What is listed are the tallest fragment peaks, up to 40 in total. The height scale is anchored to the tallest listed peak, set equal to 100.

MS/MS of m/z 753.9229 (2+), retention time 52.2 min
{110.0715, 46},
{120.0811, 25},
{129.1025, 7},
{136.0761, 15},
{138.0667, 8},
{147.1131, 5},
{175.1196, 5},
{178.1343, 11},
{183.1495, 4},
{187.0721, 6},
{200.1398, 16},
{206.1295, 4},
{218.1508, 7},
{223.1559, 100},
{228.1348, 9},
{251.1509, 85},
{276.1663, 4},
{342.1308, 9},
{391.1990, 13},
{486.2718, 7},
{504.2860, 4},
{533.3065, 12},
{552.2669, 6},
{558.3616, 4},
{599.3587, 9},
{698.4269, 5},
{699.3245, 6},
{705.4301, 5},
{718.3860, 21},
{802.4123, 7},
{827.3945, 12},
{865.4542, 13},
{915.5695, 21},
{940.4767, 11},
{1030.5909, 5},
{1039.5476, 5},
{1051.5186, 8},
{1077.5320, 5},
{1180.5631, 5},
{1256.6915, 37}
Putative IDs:
- HLPEDPLFQLVAK	0.99
Elemental formula: C71H111N17O19
Monoisotopic mass: 1505.8242 Da
Mass error: +4.7 ppm
Explained intensity: 70%
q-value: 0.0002
Neutral mass: 1505.831 Da
Interpreted peaks: 147.11 [y1]; 218.15 [y2]; 558.36 [y5]; 705.43 [y6]; 915.57 [y8]; 1030.59 [y9]; 1256.69 [y11]; 251.15 [b2]; 802.41 [b7]; 1077.53 [b9]; 129.10 [y1-H2O]; 200.14 [y2-H2O]; 223.16 [a2]; 342.13 [int. PED]; 486.27 [int. PLFQ]; 552.27 [int. PEDPL]; 599.36 [int. PLFQL]; 698.43 [int. PLFQLV]; 110.07 [immonium H]; 120.08 [immonium F]

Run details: The sample was digested using trypsin. Tandem mass spectra were obtained by HCD.